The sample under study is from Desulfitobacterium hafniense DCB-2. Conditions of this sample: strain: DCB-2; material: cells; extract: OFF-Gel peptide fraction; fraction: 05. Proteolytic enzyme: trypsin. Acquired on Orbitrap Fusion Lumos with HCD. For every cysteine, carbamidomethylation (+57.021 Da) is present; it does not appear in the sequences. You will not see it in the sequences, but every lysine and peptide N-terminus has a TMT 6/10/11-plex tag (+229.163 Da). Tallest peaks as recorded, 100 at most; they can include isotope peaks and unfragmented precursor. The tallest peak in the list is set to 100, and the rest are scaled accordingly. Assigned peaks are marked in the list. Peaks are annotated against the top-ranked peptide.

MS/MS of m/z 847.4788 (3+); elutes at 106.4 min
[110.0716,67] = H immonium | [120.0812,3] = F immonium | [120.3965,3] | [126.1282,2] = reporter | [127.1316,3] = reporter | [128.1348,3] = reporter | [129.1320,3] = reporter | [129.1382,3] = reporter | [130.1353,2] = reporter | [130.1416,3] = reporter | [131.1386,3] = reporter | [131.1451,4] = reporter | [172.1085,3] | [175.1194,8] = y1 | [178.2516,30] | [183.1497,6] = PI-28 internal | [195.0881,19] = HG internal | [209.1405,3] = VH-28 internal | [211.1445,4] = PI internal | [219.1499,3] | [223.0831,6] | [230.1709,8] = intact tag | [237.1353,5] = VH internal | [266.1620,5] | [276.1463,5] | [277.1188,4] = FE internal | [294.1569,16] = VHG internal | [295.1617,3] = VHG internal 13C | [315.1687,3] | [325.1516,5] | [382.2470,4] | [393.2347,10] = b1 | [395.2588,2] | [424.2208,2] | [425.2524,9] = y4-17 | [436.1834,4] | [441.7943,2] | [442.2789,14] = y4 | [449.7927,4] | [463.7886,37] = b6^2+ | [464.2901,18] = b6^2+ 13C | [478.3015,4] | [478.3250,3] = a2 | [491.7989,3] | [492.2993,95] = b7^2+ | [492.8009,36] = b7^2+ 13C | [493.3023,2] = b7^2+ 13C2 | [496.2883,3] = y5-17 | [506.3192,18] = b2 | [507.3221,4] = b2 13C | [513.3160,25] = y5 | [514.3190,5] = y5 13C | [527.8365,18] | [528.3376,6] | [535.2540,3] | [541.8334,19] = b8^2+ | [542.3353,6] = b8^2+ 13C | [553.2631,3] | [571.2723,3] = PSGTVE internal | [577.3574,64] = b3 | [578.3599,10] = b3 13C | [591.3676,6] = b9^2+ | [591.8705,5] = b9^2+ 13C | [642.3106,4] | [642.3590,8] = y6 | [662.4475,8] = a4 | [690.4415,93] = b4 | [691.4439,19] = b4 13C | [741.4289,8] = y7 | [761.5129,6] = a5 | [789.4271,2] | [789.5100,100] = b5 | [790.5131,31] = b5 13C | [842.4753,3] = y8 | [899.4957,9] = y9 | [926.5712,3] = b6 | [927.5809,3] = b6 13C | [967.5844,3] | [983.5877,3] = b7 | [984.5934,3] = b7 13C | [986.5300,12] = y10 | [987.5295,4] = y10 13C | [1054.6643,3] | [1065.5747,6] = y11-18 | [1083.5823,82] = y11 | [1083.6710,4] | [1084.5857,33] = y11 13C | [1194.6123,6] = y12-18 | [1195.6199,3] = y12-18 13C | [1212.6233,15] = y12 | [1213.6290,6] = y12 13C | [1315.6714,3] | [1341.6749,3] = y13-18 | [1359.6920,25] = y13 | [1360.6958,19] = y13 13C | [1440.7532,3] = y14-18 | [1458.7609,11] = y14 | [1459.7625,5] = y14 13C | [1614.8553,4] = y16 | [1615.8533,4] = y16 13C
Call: YLAIVHGVVFEPSGTVEAPIGR
ID confidence: 99%
Modified residues: only the fixed ones
Formula: C115[13C]4H187N28[15N]O32
Mass error: +5.7 ppm
Bonds covered: 19 of 21
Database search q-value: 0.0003
Observed mass: 2539.415 Da
Residues whose order the peaks leave open: P19-G21